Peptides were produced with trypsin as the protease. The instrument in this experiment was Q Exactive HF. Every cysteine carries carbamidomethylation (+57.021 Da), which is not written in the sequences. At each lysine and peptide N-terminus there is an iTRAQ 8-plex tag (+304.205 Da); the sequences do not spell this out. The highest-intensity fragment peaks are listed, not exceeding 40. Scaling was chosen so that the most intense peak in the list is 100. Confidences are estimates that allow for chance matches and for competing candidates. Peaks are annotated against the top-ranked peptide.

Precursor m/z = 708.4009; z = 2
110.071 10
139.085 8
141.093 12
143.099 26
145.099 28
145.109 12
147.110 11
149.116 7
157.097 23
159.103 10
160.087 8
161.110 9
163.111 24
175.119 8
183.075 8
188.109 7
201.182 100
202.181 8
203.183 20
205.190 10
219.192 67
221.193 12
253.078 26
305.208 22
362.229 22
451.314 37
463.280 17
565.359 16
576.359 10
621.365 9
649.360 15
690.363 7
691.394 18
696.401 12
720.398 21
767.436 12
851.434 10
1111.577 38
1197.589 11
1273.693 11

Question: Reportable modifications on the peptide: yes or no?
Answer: No modifications to list.

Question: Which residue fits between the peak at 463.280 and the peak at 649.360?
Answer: Difference 186.080, in line with tryptophan (W) (residue mass 186.079).

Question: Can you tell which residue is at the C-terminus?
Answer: Residue: lysine (K).

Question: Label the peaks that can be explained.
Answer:
  451.314 y1
  565.359 y3
  696.401 y4
  767.436 y5
  362.229 b1
  463.280 b2
  649.360 b3
  720.398 b4
  851.434 b5
  621.365 a3

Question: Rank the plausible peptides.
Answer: GTWAMGGK (99%)